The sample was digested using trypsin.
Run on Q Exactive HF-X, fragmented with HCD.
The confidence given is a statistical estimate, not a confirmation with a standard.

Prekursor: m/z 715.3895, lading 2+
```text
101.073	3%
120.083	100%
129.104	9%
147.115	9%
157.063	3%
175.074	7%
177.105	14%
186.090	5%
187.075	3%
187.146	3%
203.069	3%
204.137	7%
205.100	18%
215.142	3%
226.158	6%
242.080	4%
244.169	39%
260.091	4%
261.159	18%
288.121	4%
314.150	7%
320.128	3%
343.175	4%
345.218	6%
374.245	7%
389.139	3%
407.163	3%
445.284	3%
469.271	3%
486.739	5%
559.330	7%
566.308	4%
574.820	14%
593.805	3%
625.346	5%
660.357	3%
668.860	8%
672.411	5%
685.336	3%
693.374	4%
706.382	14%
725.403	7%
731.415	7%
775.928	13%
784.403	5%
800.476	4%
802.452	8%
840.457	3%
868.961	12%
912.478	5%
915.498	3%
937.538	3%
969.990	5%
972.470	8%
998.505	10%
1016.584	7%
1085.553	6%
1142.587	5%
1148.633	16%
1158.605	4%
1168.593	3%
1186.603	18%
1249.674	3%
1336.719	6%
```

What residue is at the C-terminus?
Residue: lysine (K).

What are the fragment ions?
ion	m/z
y1-18	129.104
y1	147.115
y2-18	226.158
y2	244.169
b3	343.175
y3	345.218
b10^2	486.739
b12^2	593.805
b7	685.336
p-18^2	706.382
b8	784.403
b10	972.470
b11	1085.553
a12	1158.605
b12-18	1168.593
b12	1186.603

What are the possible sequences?
RADEAAAVMGLTPK (confidence 99%)